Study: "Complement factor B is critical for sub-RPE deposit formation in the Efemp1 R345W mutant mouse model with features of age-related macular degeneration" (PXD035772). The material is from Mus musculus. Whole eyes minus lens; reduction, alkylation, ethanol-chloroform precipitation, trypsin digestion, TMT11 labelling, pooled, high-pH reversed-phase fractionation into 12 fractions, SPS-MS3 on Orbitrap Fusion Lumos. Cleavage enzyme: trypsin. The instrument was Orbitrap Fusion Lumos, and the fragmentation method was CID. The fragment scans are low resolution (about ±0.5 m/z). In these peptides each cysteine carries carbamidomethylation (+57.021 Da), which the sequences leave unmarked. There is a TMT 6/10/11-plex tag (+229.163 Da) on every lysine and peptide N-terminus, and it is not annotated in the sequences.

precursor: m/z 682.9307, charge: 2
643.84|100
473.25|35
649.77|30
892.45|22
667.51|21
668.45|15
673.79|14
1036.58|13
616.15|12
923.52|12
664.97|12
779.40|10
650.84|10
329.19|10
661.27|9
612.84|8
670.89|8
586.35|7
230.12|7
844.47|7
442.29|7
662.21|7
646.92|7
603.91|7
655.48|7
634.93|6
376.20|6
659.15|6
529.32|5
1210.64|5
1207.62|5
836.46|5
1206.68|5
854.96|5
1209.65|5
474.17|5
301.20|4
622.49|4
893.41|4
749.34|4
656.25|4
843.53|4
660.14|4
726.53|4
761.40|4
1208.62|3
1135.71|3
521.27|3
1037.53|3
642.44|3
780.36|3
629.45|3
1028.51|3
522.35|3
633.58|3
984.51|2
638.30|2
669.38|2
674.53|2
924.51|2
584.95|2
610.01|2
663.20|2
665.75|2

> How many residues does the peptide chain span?
8 amino acid residues.

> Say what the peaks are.
m/z 376.20: y1+
m/z 473.25: y2+
m/z 586.35: y3+
m/z 749.34: y4+
m/z 836.46: y5+
m/z 923.52: y6+
m/z 1036.58: y7+
m/z 329.19: b1+
m/z 442.29: b2+
m/z 529.32: b3+
m/z 779.40: b5+
m/z 892.45: b6+
m/z 761.40: b5-H2O+
m/z 301.20: a1+
m/z 673.79: p-H2O++
m/z 474.17: y2+ isotope
m/z 780.36: b5+ isotope
m/z 893.41: b6+ isotope
m/z 924.51: y6+ isotope
m/z 1037.53: y7+ isotope

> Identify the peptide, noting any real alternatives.
VISSYLPK
Est. probability: 99%
Competing matches: none found